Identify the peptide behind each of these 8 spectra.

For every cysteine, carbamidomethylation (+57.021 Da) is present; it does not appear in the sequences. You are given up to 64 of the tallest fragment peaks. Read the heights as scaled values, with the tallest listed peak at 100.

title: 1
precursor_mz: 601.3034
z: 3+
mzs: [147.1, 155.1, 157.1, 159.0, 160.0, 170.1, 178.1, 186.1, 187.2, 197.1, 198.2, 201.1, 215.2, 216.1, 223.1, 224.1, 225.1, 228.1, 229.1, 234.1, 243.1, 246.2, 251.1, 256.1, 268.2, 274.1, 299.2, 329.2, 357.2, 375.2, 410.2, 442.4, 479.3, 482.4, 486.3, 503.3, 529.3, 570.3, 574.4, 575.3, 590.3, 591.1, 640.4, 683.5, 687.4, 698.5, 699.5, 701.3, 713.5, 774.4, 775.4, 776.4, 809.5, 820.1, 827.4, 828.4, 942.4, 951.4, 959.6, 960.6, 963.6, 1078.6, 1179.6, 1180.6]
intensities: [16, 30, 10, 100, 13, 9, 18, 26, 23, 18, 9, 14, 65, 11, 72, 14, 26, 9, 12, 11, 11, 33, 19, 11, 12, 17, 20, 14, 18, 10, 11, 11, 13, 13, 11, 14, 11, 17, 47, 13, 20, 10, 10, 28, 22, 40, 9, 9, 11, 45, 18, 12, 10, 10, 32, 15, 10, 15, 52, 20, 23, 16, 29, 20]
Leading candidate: YSWSVTDK[+8.0142]EGAGSSALK[+8.0142]
Probability: 99%
Protein's organism: Homo sapiens | Order taken from the database: S4-V5, G10-A11, G12-S14
Fragment annotation:
y1+ 155.1
immonium W 159.0
y3++ 170.1
a2+ 223.1
b2+ 251.1
y2+ 268.2
b8-H2O++ 479.3
y10++ 482.4
y6+ 570.3
y12++ 590.3
y14++ 683.5
y8+ 698.5
y8+ M+1 699.5
y16++ 820.1
y9+ 827.4
y9+ M+1 828.4
y10+ 963.6
y11+ 1078.6
y12+ 1179.6
y12+ M+1 1180.6

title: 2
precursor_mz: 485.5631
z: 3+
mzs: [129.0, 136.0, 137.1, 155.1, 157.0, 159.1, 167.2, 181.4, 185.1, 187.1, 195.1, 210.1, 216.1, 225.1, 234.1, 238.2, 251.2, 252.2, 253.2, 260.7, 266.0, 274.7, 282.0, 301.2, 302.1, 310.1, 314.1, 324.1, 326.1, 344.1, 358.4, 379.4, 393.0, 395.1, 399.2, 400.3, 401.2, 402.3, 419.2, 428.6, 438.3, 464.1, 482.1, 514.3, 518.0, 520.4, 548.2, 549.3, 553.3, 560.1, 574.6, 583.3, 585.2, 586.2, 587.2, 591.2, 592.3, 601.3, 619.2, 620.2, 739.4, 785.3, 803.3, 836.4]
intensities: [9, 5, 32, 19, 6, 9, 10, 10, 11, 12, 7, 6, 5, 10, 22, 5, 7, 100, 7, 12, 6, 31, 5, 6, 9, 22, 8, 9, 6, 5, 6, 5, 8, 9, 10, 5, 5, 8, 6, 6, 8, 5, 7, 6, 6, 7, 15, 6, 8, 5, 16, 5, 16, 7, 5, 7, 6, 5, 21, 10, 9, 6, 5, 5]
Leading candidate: HSHGEAPSVDADPK[+8.0142]
Probability: 99%
Protein's organism: Homo sapiens | Order taken from the database: H1-S2, H3-E5, A11-D12
Fragment annotation:
y1-H2O+ 137.1
y1+ 155.1
b2+ 225.1
y2-H2O+ 234.1
y2+ 252.2
b5++ 274.7
b6++ 310.1
b3-H2O+ 344.1
b4-H2O+ 401.2
b8++ 402.3
y4+ 438.3
b5+ 548.2
b5+ M+1 549.3
y5+ 553.3
b6-H2O+ 601.3
b6+ 619.2
b6+ M+1 620.2
y7+ 739.4
b8+ 803.3
y8+ 836.4

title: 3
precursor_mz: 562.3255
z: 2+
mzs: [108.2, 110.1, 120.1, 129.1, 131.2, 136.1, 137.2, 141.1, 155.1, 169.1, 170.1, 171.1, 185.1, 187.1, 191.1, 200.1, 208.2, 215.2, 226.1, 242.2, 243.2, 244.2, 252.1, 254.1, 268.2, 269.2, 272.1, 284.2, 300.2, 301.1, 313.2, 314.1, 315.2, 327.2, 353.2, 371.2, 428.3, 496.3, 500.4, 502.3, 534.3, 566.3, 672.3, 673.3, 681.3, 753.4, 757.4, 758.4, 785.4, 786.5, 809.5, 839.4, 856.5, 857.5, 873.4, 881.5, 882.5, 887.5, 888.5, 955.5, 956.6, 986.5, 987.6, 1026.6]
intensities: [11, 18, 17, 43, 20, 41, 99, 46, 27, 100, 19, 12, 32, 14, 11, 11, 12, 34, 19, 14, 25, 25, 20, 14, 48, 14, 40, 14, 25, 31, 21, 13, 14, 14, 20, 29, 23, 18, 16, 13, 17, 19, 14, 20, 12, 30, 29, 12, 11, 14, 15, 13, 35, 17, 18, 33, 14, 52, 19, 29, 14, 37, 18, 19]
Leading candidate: PAVVETVTTAK[+8.0142]
Probability: 99%
Protein's organism: Homo sapiens | Order taken from the database: T6-V7
Fragment annotation:
y1-H2O+ 137.2
a2+ 141.1
y1+ 155.1
b2+ 169.1
y2-H2O+ 208.2
y2+ 226.1
b3+ 268.2
y3+ 327.2
y4+ 428.3
b5+ 496.3
y7+ 757.4
y7+ M+1 758.4
y8+ 856.5
y8+ M+1 857.5
y9+ 955.5
y9+ M+1 956.6
y10+ 1026.6

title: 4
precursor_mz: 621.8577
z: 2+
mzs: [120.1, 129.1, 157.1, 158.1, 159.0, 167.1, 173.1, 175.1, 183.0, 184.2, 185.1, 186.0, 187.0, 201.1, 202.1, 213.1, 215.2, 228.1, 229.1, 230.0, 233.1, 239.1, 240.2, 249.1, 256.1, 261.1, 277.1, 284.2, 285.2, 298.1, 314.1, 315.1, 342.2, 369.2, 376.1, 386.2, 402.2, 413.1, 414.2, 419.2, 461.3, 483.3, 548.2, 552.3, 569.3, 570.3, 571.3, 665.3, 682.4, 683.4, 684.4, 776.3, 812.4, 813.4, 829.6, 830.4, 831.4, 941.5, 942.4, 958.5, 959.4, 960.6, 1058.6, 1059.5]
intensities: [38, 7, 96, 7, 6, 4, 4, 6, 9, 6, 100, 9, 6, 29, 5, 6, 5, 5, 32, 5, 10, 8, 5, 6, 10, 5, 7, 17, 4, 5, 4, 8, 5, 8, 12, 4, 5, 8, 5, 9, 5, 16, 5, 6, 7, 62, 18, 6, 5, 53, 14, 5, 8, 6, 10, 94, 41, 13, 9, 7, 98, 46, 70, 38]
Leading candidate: AIVEFLSNLAR[+10.0083]
Probability: 99%
Protein's organism: Homo sapiens | Order taken from the database: A1-I2, L9-R11
Fragment annotation:
immonium F 120.1
a2+ 157.1
y1+ or b2+ 185.1
y2-NH3+ 239.1
y2+ or a3+ 256.1
b3+ 284.2
y6++ 342.2
y3+ 369.2
b4+ 413.1
y4+ 483.3
y5-H2O+ 552.3
y5+ 570.3
y5+ M+1 571.3
y6-H2O+ 665.3
y6+ 683.4
y6+ M+1 684.4
y7-H2O+ 812.4
y7+ 830.4
y7+ M+1 831.4
y8-H2O+ 941.5
y8+ 959.4
y8+ M+1 960.6
y9+ 1058.6
y9+ M+1 1059.5

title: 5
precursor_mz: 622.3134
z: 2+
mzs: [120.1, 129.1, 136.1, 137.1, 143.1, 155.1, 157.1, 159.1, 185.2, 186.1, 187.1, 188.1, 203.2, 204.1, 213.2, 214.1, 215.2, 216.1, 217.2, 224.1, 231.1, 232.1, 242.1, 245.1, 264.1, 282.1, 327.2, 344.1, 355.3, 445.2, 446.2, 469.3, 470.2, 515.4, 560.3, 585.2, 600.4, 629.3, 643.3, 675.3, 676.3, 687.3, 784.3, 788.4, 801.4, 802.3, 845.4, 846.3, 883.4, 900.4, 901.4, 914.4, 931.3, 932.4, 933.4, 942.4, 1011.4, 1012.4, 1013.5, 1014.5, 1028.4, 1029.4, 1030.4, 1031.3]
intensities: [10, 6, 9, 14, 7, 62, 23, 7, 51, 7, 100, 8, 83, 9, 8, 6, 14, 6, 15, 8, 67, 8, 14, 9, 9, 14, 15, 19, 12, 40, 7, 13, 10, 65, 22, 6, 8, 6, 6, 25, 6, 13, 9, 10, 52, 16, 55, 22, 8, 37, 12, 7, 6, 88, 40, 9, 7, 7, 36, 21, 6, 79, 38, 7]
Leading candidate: TLPSGLDDYPR[+10.0083]
Probability: 99%
Protein's organism: Homo sapiens | Order taken from the database: T1-L2
Fragment annotation:
immonium Y 136.1
y1+ 185.2
a2+ 187.1
b2+ 215.2
y2-H2O+ 264.1
y2+ 282.1
y3+ 445.2
y3+ M+1 446.2
y9++ 515.4
y4+ 560.3
y5+ 675.3
y5+ M+1 676.3
y6+ 788.4
y7+ 845.4
y7+ M+1 846.3
y8-H2O+ 914.4
y8+ 932.4
y8+ M+1 933.4
y9-H2O+ 1011.4
y9+ 1029.4
y9+ M+1 1030.4

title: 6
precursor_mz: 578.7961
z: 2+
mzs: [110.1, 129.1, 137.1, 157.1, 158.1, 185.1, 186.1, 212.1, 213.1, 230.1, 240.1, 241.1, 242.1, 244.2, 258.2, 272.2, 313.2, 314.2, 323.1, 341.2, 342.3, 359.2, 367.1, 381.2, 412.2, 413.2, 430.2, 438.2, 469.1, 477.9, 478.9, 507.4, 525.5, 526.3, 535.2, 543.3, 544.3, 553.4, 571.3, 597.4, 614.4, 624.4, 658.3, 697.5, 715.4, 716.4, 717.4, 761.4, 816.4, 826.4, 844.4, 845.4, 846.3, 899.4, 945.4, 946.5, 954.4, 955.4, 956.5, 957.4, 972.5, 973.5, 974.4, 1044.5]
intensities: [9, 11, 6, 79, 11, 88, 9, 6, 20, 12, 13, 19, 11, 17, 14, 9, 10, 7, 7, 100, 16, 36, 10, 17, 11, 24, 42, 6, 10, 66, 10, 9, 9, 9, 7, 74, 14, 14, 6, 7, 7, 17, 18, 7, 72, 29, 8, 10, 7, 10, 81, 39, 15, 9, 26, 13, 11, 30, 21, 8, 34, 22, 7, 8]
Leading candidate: ALQEGDLASSR[+10.0083]
Probability: 99%
Protein's organism: Homo sapiens | Order taken from the database: A1-L2, S10-R11
Fragment annotation:
a2+ 157.1
y1+ or b2+ 185.1
y2+ 272.2
b3+ 313.2
y3+ 359.2
y4-H2O+ 412.2
y4+ 430.2
y9-H2O++ 477.9
y5+ 543.3
y5+ M+1 544.3
b6-NH3+ 597.4
b6+ 614.4
y6+ 658.3
y7-H2O+ 697.5
y7+ 715.4
y7+ M+1 716.4
y8-H2O+ 826.4
y8+ 844.4
y8+ M+1 845.4
b10-H2O+ or y9-H2O+ 954.4
b10-NH3+ or y9-NH3+ 955.4
y9+ 972.5
y9+ M+1 973.5

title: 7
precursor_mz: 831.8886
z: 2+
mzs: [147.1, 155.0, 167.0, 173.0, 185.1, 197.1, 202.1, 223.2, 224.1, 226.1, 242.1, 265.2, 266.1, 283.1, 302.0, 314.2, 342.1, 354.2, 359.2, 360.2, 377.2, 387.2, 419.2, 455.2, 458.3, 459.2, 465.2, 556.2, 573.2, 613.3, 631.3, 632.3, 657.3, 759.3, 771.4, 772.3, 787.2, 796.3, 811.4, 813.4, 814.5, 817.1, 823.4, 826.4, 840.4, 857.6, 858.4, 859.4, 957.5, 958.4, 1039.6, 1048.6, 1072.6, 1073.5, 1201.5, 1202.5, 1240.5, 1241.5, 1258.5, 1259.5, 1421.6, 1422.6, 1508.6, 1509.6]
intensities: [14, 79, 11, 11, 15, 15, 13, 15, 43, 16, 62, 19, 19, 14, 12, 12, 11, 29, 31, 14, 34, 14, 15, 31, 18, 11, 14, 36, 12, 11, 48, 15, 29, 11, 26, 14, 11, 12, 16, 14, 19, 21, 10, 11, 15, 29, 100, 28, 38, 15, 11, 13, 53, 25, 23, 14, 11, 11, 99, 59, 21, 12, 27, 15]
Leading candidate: GPSYGEDVSNTTTAQK[+8.0142]
Probability: 99%
Protein's organism: Homo sapiens | Order taken from the database: G1-S3, Q15-K16
Fragment annotation:
b2+ or y1+ 155.0
b3-H2O+ 224.1
b3+ 242.1
y2-H2O+ 265.2
y2-NH3+ 266.1
y2+ 283.1
y3+ 354.2
a4+ 377.2
b4-H2O+ 387.2
y4+ 455.2
y5+ 556.2
b6-H2O+ 573.2
y6+ 657.3
y7+ 771.4
y7+ M+1 772.3
b8-H2O+ 787.2
y8-H2O+ 840.4
y8+ 858.4
y8+ M+1 859.4
y9+ 957.5
y9+ M+1 958.4
y10+ 1072.6
y10+ M+1 1073.5
y11+ 1201.5
y11+ M+1 1202.5
y12-H2O+ 1240.5
y12+ 1258.5
y12+ M+1 1259.5
y13+ 1421.6
y13+ M+1 1422.6
y14+ or b15+ 1508.6

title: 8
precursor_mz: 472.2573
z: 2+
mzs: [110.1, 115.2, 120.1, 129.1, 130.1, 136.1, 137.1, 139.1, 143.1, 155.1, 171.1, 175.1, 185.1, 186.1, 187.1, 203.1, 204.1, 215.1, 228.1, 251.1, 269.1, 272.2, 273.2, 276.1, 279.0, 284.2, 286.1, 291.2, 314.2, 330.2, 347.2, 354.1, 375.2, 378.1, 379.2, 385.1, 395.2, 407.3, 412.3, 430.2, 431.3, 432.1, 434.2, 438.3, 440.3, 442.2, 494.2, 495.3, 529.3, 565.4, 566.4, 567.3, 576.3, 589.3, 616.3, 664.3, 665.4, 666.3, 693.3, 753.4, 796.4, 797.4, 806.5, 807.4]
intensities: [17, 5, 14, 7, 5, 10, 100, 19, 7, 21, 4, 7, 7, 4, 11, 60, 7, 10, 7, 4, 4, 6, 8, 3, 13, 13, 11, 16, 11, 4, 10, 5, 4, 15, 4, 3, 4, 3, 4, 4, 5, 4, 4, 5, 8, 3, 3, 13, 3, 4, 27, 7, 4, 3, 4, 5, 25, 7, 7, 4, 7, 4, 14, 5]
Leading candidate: M[+15.9949]MVAGFK[+8.0142]K[+8.0142]
Probability: 95%
Protein's organism: Homo sapiens | Order taken from the database: none
Fragment annotation:
immonium F 120.1
y1-H2O+ 137.1
y1+ 155.1
a2+ 251.1
y2-H2O+ 273.2
b2+ 279.0
y2+ 291.2
b3+ 378.1
b3+ M+1 379.2
y3+ 438.3
y4+ 495.3
y5+ 566.4
y5+ M+1 567.3
y6+ 665.4
y6+ M+1 666.3
y7+ 796.4
y7+ M+1 797.4

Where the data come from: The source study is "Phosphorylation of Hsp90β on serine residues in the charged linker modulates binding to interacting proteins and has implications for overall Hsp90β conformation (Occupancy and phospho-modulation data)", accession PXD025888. The sample is from Homo sapiens. The experiment used Orbitrap Fusion as its mass spectrometer. Expect fragment mass errors of up to 0.5 m/z.